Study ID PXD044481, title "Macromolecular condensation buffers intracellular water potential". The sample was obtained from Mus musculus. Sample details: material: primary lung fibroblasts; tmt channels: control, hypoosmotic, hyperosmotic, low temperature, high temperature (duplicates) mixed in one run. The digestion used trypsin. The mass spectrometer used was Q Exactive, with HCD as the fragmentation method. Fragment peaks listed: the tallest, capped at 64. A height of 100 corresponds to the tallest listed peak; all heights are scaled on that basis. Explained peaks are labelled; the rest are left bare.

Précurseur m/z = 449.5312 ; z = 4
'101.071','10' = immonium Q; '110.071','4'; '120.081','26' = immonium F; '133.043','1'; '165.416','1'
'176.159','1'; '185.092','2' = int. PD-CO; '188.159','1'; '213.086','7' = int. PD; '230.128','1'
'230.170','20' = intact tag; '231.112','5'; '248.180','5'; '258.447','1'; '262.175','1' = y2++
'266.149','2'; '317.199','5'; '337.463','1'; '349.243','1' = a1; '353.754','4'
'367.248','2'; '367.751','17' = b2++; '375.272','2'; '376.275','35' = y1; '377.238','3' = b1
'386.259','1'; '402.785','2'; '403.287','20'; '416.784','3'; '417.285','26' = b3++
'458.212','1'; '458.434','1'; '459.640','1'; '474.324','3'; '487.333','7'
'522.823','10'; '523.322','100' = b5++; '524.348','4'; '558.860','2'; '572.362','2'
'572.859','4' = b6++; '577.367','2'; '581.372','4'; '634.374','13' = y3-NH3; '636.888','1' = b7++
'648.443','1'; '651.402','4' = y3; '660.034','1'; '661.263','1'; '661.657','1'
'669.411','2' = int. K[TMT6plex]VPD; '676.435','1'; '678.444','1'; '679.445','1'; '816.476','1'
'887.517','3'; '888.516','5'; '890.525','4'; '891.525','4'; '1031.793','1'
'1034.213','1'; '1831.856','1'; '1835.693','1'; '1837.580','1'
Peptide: [TMT6plex]-FK[TMT6plex]VPDVQFK[TMT6plex], firm
Modified residues: a TMT 6/10/11-plex tag on the N-terminus, a TMT 6/10/11-plex tag on K2 and a TMT 6/10/11-plex tag on K9 | Monoisotopic mass: 1794.1012 Da | Precursor error: -3.1 ppm | Bond coverage: 7 of 8 | Taxon: Mus musculus | Neutral mass: 1794.096 Da | Residues the ladder does not order: P4-D5